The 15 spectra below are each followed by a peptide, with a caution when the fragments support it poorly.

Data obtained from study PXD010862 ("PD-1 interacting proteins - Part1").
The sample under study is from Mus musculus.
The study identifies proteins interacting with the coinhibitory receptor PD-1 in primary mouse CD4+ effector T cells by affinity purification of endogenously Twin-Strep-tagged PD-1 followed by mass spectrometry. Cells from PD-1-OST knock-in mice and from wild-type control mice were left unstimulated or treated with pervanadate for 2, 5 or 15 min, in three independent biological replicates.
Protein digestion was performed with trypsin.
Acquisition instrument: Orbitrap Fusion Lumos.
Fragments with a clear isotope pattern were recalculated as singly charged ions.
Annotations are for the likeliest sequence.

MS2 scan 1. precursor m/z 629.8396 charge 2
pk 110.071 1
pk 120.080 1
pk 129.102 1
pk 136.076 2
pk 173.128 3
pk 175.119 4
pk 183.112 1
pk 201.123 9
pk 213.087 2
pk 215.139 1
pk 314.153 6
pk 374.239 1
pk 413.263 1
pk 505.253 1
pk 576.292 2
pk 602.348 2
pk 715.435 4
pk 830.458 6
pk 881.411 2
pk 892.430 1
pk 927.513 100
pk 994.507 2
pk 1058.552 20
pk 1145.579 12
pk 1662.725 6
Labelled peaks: -
First choice: unknown

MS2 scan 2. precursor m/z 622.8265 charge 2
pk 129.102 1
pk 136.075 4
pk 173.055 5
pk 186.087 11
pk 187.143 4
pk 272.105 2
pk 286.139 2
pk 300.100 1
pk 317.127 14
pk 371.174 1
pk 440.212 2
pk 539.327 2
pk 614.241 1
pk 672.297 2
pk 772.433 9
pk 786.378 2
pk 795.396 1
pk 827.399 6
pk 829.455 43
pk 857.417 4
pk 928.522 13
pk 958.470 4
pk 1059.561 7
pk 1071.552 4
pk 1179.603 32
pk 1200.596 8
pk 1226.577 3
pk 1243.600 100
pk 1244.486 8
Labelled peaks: 772.433 y_6 | 829.455 y_7 | 928.522 y_8 | 1059.561 y_9 | 186.087 b_2 | 317.127 b_3 | 129.102 y_1-H2O | 300.100 b_3-NH3
First choice: ANMVGPWIQTK
Match confidence: 90%
Alternatives: n/a

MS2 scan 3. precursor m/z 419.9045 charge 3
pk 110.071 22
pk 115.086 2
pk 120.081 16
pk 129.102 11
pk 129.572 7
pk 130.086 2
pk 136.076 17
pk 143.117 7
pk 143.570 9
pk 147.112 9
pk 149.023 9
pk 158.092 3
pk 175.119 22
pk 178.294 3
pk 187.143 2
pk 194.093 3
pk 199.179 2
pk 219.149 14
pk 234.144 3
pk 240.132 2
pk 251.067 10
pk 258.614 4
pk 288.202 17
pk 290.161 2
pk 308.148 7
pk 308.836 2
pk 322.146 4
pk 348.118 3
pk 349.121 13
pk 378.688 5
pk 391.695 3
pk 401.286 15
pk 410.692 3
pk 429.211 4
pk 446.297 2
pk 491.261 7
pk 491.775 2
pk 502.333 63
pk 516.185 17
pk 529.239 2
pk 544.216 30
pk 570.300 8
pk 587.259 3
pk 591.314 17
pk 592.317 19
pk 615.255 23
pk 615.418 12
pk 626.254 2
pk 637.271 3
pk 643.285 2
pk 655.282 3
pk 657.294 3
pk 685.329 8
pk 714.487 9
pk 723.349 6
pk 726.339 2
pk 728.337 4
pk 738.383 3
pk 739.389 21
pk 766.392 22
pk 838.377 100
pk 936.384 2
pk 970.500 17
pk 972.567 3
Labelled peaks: 175.119 y_1 | 288.202 y_2 | 401.286 y_3 | 502.333 y_4 | 615.418 y_5 | 714.487 y_6 | 544.216 b_4 | 643.285 b_5 | 322.146 b_5++ | 378.688 b_6++ | 429.211 b_7++ | 970.500 b_8 | 158.092 y_1-NH3 | 143.570 b_2-H2O++ | 626.254 b_5-NH3
First choice: M(ox)RE(-h2o)EVITLIR
Match confidence: 40%
Alternatives: M(ox)REE(-h2o)VITLIR (40%)
The peaks do not settle the modification site.

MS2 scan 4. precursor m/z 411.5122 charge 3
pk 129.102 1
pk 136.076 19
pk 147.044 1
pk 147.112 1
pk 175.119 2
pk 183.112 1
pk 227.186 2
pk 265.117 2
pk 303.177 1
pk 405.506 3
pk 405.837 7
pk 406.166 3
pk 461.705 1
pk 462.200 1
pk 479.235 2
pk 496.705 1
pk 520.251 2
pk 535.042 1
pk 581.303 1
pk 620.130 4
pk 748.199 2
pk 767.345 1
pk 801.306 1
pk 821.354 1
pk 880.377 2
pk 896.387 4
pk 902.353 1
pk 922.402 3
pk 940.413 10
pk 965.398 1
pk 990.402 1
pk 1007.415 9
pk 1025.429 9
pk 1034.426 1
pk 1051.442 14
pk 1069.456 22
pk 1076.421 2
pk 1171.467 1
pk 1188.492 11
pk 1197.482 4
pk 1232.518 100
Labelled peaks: -
First choice: no peptide assigned

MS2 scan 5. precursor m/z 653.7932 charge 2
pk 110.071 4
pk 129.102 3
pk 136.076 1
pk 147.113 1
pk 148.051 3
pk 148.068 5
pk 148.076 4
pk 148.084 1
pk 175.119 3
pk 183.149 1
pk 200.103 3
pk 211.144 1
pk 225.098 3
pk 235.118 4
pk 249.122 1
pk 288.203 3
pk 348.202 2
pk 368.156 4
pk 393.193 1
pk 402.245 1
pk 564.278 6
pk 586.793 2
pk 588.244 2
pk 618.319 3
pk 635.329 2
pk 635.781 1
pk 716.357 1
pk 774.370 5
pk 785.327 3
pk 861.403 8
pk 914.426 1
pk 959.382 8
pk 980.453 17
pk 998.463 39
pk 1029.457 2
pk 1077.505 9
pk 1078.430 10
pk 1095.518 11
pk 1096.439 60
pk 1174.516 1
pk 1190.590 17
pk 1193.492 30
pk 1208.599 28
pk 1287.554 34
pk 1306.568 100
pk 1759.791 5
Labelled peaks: 175.119 y_1 | 288.203 y_2 | 402.245 y_3 | 618.319 y_5 | 959.382 y_8 | 1096.439 y_9 | 1193.492 y_10 | 211.144 b_2 | 348.202 b_3 | 774.370 y_7-H3PO4 | 861.403 y_8-H3PO4 | 998.463 y_9-H3PO4 | 1078.430 y_9-H2O | 1095.518 y_10-H3PO4 | 588.244 y_10-H2O++ | 183.149 a_2 | 1306.568 prec | 225.098 internal HS | 235.118 internal PH | 110.071 H immonium
First choice: IPHSSS(ph)SENIR
Match confidence: 60%
Alternatives: IPHS(ph)SSSENIR (20%); IPHSS(ph)SSENIR (15%)
The peaks do not settle the modification site.

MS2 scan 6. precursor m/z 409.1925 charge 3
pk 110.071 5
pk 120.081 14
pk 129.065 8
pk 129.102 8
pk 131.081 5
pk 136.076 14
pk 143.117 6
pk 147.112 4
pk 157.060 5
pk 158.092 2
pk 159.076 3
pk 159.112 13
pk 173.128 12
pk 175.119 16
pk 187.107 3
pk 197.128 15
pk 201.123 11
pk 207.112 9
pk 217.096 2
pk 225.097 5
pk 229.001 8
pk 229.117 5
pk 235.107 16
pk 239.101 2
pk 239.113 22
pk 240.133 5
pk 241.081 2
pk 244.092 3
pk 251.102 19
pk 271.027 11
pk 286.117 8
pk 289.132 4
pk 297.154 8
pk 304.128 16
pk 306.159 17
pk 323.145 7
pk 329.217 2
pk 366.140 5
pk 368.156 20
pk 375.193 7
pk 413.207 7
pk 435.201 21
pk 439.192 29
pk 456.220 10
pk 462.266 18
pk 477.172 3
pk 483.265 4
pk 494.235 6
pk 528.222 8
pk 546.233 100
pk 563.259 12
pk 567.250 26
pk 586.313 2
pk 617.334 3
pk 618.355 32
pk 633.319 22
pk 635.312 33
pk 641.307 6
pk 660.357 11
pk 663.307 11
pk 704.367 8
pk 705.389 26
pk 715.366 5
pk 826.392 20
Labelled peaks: 175.119 y_1 | 306.159 y_2 | 435.201 y_3 | 546.233 y_4 | 494.235 y_8++ | 239.113 b_2 | 368.156 b_3 | 439.192 b_4 | 567.250 b_5 | 158.092 y_1-NH3 | 289.132 y_2-NH3 | 528.222 y_4-H2O | 641.307 y_5-H2O | 663.307 b_6-NH3 | 110.071 H immonium
First choice: THEAQIQ(-nh3)EMR
Match confidence: 65%
Alternatives: THEAQ(-nh3)IQEMR (5%)
The peaks do not settle the modification site.

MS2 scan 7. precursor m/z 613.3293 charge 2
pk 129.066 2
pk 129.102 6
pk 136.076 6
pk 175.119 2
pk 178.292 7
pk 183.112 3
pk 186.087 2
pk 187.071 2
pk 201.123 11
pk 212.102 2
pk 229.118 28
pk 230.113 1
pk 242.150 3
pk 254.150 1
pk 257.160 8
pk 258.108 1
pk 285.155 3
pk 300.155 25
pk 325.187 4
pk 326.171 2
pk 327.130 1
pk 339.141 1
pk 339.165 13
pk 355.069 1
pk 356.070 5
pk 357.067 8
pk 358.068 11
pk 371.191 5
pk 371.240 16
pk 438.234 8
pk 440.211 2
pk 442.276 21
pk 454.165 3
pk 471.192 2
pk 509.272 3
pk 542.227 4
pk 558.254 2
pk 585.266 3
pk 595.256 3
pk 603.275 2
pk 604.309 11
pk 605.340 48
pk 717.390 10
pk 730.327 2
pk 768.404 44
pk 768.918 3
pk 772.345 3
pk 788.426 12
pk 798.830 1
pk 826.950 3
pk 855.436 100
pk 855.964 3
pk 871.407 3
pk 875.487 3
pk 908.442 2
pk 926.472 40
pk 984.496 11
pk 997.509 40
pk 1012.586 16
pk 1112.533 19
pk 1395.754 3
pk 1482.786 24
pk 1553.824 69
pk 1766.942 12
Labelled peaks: -
First choice: no peptide assigned

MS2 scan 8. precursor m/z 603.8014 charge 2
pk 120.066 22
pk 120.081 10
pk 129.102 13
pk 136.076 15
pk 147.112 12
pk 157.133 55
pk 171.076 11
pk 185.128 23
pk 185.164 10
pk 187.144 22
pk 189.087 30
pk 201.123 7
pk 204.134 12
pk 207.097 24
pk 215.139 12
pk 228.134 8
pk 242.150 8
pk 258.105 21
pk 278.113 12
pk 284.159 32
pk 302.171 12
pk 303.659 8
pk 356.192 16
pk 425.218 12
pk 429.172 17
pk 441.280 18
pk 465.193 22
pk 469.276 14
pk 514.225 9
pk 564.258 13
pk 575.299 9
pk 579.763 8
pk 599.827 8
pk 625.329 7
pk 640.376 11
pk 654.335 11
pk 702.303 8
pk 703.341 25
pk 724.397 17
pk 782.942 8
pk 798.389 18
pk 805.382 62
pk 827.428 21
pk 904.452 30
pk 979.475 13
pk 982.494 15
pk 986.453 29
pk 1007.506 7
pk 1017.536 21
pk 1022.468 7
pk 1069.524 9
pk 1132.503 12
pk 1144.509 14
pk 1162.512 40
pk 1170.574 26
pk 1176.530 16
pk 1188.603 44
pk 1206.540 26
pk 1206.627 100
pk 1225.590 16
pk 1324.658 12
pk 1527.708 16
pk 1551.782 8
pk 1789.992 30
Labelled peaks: 120.066 y_1 | 207.097 y_2 | 465.193 y_6 | 564.258 y_7 | 1022.468 y_13 | 185.128 b_2 | 242.150 b_3 | 356.192 b_5 | 469.276 b_6 | 189.087 y_2-H2O | 625.329 b_8-H2O | 724.397 b_9-H2O | 982.494 b_13-H2O | 1069.524 b_14-H2O | 157.133 a_2 | 441.280 a_6 | 228.134 internal IGG
First choice: AIGGGLSSVGGGSST
Match confidence: 99%
Alternatives: n/a

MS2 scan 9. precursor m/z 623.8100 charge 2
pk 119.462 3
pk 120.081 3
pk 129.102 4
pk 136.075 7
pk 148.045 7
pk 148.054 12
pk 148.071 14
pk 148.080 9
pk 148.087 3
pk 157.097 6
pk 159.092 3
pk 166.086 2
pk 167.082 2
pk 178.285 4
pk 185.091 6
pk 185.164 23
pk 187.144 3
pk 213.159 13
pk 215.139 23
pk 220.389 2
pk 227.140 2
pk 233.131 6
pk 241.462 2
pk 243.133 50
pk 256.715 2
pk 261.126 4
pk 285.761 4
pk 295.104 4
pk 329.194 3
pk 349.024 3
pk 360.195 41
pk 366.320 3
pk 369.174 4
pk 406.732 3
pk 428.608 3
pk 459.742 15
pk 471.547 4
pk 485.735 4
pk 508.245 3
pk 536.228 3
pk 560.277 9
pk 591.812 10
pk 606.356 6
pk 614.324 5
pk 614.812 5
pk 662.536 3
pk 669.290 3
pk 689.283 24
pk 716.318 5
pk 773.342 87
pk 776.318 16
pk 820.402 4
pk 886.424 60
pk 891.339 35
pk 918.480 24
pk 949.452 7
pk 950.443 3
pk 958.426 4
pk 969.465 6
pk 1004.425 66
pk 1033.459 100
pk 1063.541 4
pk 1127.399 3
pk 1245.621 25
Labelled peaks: 329.194 y_3 | 716.318 y_6 | 773.342 y_7 | 886.424 y_8 | 1033.459 y_9 | 213.159 b_2 | 360.195 b_3 | 969.465 y_9-CH4SO | 185.164 a_2 | 233.131 internal M(ox)L-CO | 261.126 internal M(ox)L
First choice: LVM(ox)LGEEEGPR with an M+1 precursor
Match confidence: 95%
Alternatives: n/a

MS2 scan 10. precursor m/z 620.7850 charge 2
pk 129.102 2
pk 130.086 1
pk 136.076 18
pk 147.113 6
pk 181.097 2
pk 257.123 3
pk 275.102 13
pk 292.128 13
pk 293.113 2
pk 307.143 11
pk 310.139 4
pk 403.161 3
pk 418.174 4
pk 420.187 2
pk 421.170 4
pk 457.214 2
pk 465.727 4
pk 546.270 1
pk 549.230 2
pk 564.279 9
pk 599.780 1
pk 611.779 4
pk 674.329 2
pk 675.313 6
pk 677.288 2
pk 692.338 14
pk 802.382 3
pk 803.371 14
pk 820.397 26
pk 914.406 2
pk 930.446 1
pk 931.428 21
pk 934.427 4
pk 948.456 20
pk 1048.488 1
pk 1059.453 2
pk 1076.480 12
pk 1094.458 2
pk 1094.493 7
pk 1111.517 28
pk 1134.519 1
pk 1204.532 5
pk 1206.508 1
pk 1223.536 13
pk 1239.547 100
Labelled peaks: 147.113 y_1 | 692.338 y_5 | 820.397 y_6 | 292.128 b_2 | 421.170 b_3 | 549.230 b_4 | 1094.458 b_8 | 129.102 y_1-H2O | 130.086 y_1-NH3 | 674.329 y_5-H2O | 675.313 y_5-NH3 | 802.382 y_6-H2O | 803.371 y_6-NH3 | 931.428 y_7-H2O | 275.102 b_2-NH3 | 403.161 b_3-H2O | 611.779 prec-H2O++
First choice: KM(diox)EQMREEK
Match confidence: 45%
Alternatives: n/a

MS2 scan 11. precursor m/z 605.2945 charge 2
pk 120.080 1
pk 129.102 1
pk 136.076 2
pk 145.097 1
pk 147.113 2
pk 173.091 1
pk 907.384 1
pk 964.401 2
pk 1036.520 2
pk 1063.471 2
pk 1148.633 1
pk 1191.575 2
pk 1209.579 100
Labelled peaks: 147.113 y_1 | 907.384 b_8 | 964.401 b_9 | 1063.471 b_10 | 129.102 y_1-H2O | 1209.579 prec | 120.080 F immonium
First choice: M(ox)TGFELT(-h2o)EGVK
Match confidence: 10%
Alternatives: M(ox)T(-h2o)GFELTEGVK (10%); M(ox)TGFE(-h2o)LTEGVK (10%); M(ox)TGFELTE(-h2o)GVK (10%)
The peaks do not settle the modification site.

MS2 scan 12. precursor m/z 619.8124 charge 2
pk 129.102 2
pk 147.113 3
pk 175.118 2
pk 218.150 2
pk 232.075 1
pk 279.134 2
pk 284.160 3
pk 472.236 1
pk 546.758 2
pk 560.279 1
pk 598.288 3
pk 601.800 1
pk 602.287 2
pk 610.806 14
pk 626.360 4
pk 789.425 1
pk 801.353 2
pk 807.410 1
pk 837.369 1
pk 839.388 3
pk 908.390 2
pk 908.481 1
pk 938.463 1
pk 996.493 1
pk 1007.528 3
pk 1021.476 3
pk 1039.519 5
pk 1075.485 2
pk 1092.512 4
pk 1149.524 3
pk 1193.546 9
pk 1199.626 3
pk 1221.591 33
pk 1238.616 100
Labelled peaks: 147.113 y_1 | 218.150 y_2 | 908.481 y_9 | 1039.519 y_10 | 908.390 b_9 | 1021.476 b_10 | 1092.512 b_11 | 129.102 y_1-H2O | 1075.485 b_11-NH3 | 610.806 prec-H2O++ | 1238.616 prec
First choice: QAMGEQAVALAK with a sodium ion in place of a proton (+21.982 Da) (unlocalised)
Match confidence: 75%
Alternatives: n/a

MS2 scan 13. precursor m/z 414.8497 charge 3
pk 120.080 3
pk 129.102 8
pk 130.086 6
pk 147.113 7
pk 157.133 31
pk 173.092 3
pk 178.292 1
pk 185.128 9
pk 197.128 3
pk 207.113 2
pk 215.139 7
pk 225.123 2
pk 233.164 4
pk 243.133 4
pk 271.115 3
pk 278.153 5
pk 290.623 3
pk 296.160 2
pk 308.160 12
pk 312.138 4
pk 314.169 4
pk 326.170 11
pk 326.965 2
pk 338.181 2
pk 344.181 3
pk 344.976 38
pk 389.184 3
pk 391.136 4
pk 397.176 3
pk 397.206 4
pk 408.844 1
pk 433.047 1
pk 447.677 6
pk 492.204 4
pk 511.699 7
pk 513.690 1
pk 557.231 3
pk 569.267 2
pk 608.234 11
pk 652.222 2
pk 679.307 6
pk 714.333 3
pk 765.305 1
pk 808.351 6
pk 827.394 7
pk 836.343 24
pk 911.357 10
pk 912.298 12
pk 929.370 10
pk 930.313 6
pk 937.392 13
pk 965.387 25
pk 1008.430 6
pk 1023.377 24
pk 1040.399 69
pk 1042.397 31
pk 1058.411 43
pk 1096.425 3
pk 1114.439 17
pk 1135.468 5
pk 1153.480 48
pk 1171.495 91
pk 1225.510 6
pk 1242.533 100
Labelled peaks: 147.113 y_1 | 278.153 y_2 | 929.370 y_7 | 1058.411 y_8 | 1171.495 y_9 | 185.128 b_2 | 314.169 b_3 | 836.343 b_7 | 965.387 b_8 | 1096.425 b_9 | 129.102 y_1-H2O | 130.086 y_1-NH3 | 389.184 y_3-H2O | 911.357 y_7-H2O | 1040.399 y_8-H2O | 1153.480 y_9-H2O | 296.160 b_3-H2O | 157.133 a_2 | 808.351 a_7 | 937.392 a_8 | 408.844 prec-H2O+++ | 1242.533 prec | 215.139 internal LE-CO | 225.123 internal LE-H2O | 243.133 internal LE
First choice: ALEQQVEEMK with a calcium ion in place of two protons (+37.947 Da); the site is not settled
Match confidence: 90%
Alternatives: n/a

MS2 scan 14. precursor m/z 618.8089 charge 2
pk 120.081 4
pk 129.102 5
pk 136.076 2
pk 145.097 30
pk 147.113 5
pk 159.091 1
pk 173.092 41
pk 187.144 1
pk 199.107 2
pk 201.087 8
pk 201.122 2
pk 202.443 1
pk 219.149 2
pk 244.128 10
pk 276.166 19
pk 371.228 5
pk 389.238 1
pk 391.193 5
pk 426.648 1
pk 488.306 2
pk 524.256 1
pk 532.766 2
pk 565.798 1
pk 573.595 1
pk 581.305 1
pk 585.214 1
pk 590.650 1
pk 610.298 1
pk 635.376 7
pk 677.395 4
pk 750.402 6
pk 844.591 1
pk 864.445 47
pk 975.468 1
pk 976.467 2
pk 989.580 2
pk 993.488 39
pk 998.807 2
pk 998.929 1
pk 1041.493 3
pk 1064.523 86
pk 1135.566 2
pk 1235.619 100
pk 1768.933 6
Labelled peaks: 147.113 y_1 | 389.238 y_3 | 488.306 y_4 | 635.376 y_5 | 750.402 y_6 | 864.445 y_7 | 993.488 y_8 | 1064.523 y_9 | 532.766 y_9++ | 1135.566 y_10 | 173.092 b_2 | 244.128 b_3 | 129.102 y_1-H2O | 371.228 y_3-H2O | 975.468 y_8-H2O | 976.467 y_8-NH3 | 524.256 y_9-NH3++ | 585.214 b_6-NH3 | 145.097 a_2 | 610.298 prec-NH3++ | 201.087 internal AE | 120.081 F immonium
First choice: TAAENDFVT(fo)LK
Match confidence: 90%
Alternatives: n/a

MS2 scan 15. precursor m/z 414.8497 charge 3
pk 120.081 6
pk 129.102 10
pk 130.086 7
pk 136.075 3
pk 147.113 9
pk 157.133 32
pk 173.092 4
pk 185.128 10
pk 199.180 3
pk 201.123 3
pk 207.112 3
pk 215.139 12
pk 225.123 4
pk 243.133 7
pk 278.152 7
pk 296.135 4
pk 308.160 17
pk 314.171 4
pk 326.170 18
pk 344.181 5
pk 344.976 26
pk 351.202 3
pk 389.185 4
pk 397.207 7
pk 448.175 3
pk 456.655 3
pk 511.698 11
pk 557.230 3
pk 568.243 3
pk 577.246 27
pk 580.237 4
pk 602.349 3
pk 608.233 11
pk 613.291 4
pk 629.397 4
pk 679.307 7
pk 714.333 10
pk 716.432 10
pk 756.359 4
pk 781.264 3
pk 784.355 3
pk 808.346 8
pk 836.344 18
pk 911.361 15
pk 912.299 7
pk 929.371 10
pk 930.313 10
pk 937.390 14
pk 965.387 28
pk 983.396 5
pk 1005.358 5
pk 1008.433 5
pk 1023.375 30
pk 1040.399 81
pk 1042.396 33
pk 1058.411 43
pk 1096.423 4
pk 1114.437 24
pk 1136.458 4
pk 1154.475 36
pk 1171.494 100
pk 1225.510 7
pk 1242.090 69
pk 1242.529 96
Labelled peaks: -
First choice: no peptide assigned